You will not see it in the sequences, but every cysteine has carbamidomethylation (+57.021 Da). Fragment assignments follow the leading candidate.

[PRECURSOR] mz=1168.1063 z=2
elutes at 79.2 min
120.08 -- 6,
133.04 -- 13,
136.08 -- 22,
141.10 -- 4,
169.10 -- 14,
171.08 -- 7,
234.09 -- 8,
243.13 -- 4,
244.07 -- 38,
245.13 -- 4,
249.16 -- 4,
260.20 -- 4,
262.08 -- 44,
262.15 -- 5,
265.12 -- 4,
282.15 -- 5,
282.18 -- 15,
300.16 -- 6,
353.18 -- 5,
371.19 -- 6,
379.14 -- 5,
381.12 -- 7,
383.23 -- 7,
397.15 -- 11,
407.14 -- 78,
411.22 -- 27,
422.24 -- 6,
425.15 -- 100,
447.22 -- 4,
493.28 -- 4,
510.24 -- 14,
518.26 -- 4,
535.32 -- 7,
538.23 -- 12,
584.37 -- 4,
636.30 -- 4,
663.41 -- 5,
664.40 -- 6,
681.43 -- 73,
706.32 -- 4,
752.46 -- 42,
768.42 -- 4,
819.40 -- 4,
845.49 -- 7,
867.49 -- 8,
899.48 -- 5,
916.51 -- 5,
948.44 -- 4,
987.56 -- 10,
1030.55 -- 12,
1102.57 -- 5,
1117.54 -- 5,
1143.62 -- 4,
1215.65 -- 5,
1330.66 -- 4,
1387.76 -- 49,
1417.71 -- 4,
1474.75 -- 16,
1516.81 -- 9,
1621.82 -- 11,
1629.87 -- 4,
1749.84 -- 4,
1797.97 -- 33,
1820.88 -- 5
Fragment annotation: {"120.08": "F immonium", "133.04": "a1", "136.08": "Y immonium", "141.10": "internal PA-CO", "169.10": "internal PA", "234.09": "a2", "243.13": "internal LE", "244.07": "b2-H2O", "245.13": "internal PF", "260.20": "y2", "262.08": "b2", "265.12": "internal TY", "282.18": "internal LPA", "397.15": "a3", "407.14": "b3-H2O", "411.22": "internal PALE", "422.24": "internal PPNI", "425.15": "b3", "510.24": "a4", "535.32": "internal PPNIL", "538.23": "b4", "584.37": "y5", "636.30": "internal PFLYD", "664.40": "y6-NH3", "681.43": "y6", "706.32": "b6", "752.46": "y7", "819.40": "b7", "867.49": "y8", "899.48": "y16²⁺", "948.44": "b8", "1030.55": "y9", "1143.62": "y10", "1387.76": "y12", "1516.81": "y13", "1629.87": "y14", "1797.97": "y16"}
Putative IDs:
* CTYLPALEPFLYDAPPNILK, 99%
PTMs: only the fixed ones; Elemental formula: C111H167N23O30S; Matched intensity: 82%; Bonds covered: 13 of 19; Protein match: Sperm-associated antigen 6 (SPAG6, O75602); Protein's organism: Homo sapiens; Order not shown by the fragments: C1-T2, P5-A6, P9-F10, P16-I18, L19-K20

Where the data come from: Taxon: Homo sapiens. Experimental condition: material: ejaculated spermatozoa. Proteolysis: trypsin. Peptides were fragmented with HCD.